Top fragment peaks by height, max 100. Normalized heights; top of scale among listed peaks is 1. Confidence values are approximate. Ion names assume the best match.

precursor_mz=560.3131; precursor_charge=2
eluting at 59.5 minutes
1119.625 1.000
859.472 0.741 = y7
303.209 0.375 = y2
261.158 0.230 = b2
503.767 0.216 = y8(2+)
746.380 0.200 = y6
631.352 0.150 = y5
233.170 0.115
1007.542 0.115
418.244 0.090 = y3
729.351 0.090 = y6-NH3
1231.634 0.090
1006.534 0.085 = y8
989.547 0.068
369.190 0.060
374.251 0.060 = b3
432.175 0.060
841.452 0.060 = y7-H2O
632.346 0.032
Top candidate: IFLDNVDKR [99%]
Elemental formula: C50H82N14O15 | Monoisotopic mass: 1118.6084 Da | Intensity explained: 60% | Bond coverage: 6 of 8 | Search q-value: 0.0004 | Source protein: ADP/ATP translocase (slc25a5.S, A0A1L8F2X8) | Residues: 98-106 | Residues the ladder does not order: N5-V6, K8-R9

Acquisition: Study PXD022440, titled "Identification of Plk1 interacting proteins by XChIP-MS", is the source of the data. Organism: Xenopus laevis. The sample: material: chromatin immunoprecipitate from sperm nuclei replicated in egg extract; extract: formaldehyde cross-linked chromatin immunoprecipitation, in-gel tryptic digest. Proteolysis: trypsin. The mass spectrometer was TripleTOF 4600.